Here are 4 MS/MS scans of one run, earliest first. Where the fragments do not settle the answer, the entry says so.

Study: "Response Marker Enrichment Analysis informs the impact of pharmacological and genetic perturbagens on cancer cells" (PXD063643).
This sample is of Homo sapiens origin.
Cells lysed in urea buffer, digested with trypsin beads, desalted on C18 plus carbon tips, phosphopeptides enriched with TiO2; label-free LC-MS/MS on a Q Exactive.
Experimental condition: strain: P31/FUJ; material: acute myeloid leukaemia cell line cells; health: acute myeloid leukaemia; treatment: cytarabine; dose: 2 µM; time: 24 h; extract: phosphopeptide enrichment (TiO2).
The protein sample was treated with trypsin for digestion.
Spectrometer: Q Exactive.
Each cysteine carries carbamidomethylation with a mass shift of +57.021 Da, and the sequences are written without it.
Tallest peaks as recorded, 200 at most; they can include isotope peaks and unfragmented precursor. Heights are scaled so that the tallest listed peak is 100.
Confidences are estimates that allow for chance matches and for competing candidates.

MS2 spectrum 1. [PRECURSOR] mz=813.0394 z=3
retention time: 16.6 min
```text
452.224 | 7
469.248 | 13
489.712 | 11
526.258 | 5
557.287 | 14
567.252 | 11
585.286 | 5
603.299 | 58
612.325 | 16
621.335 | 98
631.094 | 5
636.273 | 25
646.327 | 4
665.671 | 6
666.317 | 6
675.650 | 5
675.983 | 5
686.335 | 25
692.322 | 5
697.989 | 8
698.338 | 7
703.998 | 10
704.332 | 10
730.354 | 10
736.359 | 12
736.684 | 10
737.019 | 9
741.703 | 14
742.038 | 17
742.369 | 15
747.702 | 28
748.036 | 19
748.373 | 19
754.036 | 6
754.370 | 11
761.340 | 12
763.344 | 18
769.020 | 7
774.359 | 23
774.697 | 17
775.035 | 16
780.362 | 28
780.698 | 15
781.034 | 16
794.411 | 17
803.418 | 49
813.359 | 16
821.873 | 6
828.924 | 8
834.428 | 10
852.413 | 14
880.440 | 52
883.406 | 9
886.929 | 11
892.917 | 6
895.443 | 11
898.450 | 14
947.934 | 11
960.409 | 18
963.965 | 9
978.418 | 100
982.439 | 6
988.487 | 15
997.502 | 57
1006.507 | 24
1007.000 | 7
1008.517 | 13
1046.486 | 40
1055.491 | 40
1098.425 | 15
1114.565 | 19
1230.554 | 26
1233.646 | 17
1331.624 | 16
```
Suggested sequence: TKPTQAAGPSS(ph)PQKPPT(ph)PEETK 60%; alternatively TKPT(ph)QAAGPSSPQKPPT(ph)PEETK 15%; alternatively TKPTQAAGPS(ph)SPQKPPT(ph)PEETK 10%
The peaks do not settle the modification site.
Peak annotations (best match): 489.71: y8++; 585.29: y5-H2O; 603.30: y5; 666.32: y11++; 686.34: y6-H3PO4; 730.35: b14++; 880.44: y8-H3PO4; 960.41: y8-H2O; 978.42: y8; 1008.52: b11-H3PO4; 1046.49: b20-H3PO4++; 1055.49: y20-H3PO4++

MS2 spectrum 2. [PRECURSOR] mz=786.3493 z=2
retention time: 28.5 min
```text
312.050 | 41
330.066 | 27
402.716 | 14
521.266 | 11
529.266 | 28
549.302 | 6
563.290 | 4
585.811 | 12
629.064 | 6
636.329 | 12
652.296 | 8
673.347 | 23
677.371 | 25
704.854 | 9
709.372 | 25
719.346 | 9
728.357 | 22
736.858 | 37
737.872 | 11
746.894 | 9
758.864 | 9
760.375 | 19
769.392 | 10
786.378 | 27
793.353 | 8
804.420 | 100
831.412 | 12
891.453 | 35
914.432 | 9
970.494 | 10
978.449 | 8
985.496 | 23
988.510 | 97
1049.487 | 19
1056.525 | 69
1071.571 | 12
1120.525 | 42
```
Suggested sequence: ESSLS(ph)PSPASSISSR 99%
Precursor error: -2.3 ppm; Share of listed intensity explained: 37%; Residues the ladder does not order: E1-S5, P8-A9, S11-R15
Peak annotations: 402.72: y8++; 529.27: y11-H3PO4++; 549.30: y5; 585.81: y12-H3PO4++; 636.33: y6; 804.42: y8; 891.45: y9; 970.49: y10-H2O; 988.51: y10

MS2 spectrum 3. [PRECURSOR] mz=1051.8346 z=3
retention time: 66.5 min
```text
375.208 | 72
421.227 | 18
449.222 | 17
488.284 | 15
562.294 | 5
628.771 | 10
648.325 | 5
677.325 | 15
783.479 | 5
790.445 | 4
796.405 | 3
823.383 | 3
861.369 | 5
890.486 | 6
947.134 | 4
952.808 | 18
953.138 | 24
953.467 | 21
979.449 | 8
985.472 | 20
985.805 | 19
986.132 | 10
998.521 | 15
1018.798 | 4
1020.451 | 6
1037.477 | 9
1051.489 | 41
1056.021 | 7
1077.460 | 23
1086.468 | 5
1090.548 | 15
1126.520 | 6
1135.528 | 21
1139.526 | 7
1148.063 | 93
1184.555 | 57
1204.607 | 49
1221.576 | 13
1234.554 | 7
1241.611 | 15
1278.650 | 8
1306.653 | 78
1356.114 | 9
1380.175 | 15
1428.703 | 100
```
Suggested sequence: AQPFGFIDS(ph)DTDAEEERIPATPVVIPMK 95%
Precursor error: +1.3 ppm; Share of listed intensity explained: 61%; Residues the ladder does not order: A1-Q2, P3-F6, I7-D8, T11-D12, A13-E14, E15-T21, P26-K28
Peak annotations: 375.21: y3; 488.28: y4; 648.33: b6; 677.33: int. PFGFID; 783.48: y7; 790.45: y14++; 890.49: y16++; 985.47: y26+++; 985.81: y26+++ iso1; 986.13: y26+++ iso2; 998.52: y18++; 1056.02: y19++; 1090.55: y20-H3PO4++; 1139.53: y20++; 1148.06: y21-H3PO4++; 1204.61: y22-H3PO4++; 1234.55: b22++; 1306.65: y24-H3PO4++; 1380.18: y25-H3PO4++; 1428.70: y26-H3PO4++

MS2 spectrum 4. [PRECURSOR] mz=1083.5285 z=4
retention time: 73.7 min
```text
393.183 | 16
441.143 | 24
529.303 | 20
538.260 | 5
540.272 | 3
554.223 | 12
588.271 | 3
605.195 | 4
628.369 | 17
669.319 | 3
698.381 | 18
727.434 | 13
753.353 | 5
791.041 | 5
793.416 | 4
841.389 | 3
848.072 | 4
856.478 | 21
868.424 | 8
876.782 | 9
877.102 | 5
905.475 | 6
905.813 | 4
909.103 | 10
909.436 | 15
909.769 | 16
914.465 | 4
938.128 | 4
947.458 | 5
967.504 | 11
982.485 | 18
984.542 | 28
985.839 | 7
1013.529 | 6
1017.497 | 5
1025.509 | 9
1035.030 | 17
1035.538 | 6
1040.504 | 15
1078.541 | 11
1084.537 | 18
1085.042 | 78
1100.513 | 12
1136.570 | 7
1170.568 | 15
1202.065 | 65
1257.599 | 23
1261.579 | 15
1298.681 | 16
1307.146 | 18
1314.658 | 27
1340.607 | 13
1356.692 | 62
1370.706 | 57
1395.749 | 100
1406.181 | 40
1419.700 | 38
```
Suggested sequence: S(ph)HSVGGPLQNIDFTQRPFHGIS(ph)TVSLPNSLQEVVDPLGK 15%; alternatively S(ph)HSVGGPLQNIDFTQRPFHGIST(ph)VSLPNSLQEVVDPLGK 10%; alternatively S(ph)HSVGGPLQNIDFTQRPFHGISTVS(ph)LPNSLQEVVDPLGK 5%; alternatively S(ph)HSVGGPLQNIDFT(ph)QRPFHGISTVSLPNSLQEVVDPLGK 5%
The peaks do not settle the modification site.
Peak annotations (best match): 393.18: b4-H3PO4; 529.30: y5; 628.37: y6; 669.32: int. PNSLQE; 698.38: y13++; 727.43: y7; 856.48: y8; 967.50: y9-NH3; 982.49: b18-H3PO4++; 984.54: y9; 1298.68: y12; 1395.75: y13; 1419.70: b26-H3PO4++